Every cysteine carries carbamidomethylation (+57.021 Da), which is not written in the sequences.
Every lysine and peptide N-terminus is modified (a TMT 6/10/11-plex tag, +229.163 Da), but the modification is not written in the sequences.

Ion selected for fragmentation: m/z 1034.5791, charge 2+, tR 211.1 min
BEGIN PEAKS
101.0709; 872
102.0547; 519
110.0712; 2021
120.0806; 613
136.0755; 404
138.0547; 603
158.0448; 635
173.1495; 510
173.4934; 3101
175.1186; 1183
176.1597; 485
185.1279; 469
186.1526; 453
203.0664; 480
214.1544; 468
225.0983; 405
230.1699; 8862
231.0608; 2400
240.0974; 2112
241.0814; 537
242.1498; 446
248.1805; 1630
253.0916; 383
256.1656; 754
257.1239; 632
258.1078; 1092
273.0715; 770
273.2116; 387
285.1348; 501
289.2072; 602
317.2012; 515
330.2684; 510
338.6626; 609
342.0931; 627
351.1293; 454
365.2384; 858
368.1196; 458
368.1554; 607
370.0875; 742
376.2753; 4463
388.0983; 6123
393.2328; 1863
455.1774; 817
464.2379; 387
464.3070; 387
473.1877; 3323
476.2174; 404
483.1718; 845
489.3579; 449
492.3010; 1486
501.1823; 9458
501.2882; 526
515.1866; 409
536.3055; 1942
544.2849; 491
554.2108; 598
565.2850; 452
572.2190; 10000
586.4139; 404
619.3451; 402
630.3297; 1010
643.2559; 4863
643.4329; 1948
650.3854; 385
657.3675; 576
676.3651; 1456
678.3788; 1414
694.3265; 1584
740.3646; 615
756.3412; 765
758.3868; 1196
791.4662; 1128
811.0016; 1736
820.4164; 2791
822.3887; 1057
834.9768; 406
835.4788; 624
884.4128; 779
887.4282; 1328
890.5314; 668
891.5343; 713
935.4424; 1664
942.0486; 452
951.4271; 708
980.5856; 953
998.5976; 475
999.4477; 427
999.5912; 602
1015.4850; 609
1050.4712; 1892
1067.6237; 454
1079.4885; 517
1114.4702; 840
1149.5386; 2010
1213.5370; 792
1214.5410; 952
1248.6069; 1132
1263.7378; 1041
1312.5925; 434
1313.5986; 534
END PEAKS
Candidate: YVWLVYEQDGPLK
How sure: 90%
Not ruled out: nothing close
Modified residues: only the fixed ones
Elemental formula: C94[13C]8H152N18[15N]2O25
Share of listed intensity explained: 21%
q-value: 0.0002
Protein's organism: Sus scrofa
Neutral mass: 2067.144 Da
Stretches of unproven order: Y6-D9
Labelled peaks:
  376.2753 y1
  489.3579 y2
  586.4139 y3
  643.4329 y4
  393.2328 b1
  492.3010 b2
  678.3788 b3
  791.4662 b4
  890.5314 b5
  365.2384 a1
  464.3070 a2
  650.3854 a3
  101.0709 imm. Q
  102.0547 imm. E
  136.0755 imm. Y
  230.1699 intact tag
  891.5343 b5 13C

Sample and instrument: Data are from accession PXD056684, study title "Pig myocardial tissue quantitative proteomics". Sample origin: Sus scrofa domesticus. Recorded for this sample: strain: Large White; material: myocardial tissue. Digestion: trypsin. Measured on Orbitrap Fusion (HCD).